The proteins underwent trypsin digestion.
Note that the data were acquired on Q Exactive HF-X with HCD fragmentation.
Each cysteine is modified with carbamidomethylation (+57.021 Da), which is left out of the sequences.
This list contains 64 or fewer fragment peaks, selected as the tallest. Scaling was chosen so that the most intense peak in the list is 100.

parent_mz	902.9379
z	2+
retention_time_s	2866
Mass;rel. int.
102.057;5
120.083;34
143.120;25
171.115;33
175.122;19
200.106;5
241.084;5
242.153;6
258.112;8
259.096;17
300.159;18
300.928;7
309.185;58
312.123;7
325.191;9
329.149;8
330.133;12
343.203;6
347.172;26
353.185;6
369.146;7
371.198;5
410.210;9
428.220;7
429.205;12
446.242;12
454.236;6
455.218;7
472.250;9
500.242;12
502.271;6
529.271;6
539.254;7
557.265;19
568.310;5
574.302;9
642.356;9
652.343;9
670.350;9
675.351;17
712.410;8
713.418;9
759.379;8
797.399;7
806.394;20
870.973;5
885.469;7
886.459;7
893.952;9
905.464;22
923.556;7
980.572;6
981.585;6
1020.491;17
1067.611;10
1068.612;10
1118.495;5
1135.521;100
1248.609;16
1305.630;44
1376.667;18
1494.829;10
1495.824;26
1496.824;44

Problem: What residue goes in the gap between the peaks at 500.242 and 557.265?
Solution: Peak-to-peak difference 57.023; matches glycine (G), residue mass 57.021.

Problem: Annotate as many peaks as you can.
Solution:
- immonium E, 102.057
- a2, 143.120
- b2, 171.115
- y1, 175.122
- internal EE-18, 241.084
- internal AGI, 242.153
- internal EAG, 258.112
- internal EE, 259.096
- b3, 300.159
- internal EEA-18, 312.123
- internal EEA, 330.133
- y3, 347.172
- internal EAGI, 371.198
- b4, 429.205
- y4, 446.242
- a5, 472.250
- b5, 500.242
- a6, 529.271
- b6-18, 539.254
- b6, 557.265
- y5, 574.302
- a7, 642.356
- b7-18, 652.343
- b7, 670.350
- y6, 675.351
- y7, 806.394
- y8, 905.464
- y9, 1020.491
- y10-17, 1118.495
- y10, 1135.521
- y11, 1248.609
- y12, 1305.630
- y13, 1376.667

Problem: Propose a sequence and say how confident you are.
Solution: GLEEAGIN[+0.9840]DVMTQVGDR, confident

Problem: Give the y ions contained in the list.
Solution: y1, y3, y4, y5, y6, y7, y8, y9, y10, y11, y12 and y13.